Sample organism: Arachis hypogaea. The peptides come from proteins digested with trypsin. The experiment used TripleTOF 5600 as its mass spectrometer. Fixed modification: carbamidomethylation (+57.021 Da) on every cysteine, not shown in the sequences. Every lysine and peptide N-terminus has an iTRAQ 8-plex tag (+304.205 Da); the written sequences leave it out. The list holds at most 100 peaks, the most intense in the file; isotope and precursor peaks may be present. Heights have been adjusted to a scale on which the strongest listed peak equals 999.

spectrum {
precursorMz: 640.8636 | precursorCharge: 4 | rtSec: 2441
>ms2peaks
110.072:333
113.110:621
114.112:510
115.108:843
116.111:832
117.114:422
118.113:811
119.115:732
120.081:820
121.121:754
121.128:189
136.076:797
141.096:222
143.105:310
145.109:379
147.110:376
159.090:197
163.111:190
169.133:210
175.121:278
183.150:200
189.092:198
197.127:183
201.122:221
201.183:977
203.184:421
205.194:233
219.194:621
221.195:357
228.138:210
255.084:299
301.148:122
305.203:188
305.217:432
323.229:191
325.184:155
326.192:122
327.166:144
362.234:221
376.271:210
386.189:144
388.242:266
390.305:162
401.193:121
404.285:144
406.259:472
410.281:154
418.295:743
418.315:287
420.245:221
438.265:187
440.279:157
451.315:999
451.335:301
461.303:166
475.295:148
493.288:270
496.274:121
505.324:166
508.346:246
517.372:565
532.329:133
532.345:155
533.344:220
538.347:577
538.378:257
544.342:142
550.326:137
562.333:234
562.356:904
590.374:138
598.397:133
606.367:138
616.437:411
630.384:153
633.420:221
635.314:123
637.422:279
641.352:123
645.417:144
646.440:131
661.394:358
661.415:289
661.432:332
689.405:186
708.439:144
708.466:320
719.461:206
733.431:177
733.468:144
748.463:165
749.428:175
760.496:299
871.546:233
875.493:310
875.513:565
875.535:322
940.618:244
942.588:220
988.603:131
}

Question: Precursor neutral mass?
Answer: The expression (m/z − 1.00728) × 4 evaluates to 2559.425 Da.

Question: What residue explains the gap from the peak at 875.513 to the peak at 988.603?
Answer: The observed gap, 113.090, agrees with the residue mass of leucine or isoleucine (L/I), 113.084.

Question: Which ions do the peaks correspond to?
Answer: reporter at 113.110; reporter at 114.112; reporter at 115.108; reporter at 116.111; reporter at 117.114; reporter at 118.113; reporter at 119.115; reporter at 121.121; Y immonium at 136.076; b1 at 406.259; y1 at 451.315; b2 at 505.324; y2 at 538.347; b3-H2O at 544.342; b3 at 562.356; a4 at 633.420; y3 at 637.422; b4 at 661.415; y4 at 708.466; b5 at 760.496; b6 at 875.513; b7 at 988.603

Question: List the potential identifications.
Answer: TVGVVDLGGASVQMAYAVSK, probability 99%

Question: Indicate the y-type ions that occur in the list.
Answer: y1, y2, y3 and y4.

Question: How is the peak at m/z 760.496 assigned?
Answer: The signal at m/z 760.496 is annotated b5: the first 5 residues (TVGVV), charge 1+.

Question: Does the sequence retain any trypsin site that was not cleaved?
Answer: None were missed.

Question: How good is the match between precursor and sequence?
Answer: Since the calculated m/z is 640.8621, the error works out to +2.4 ppm.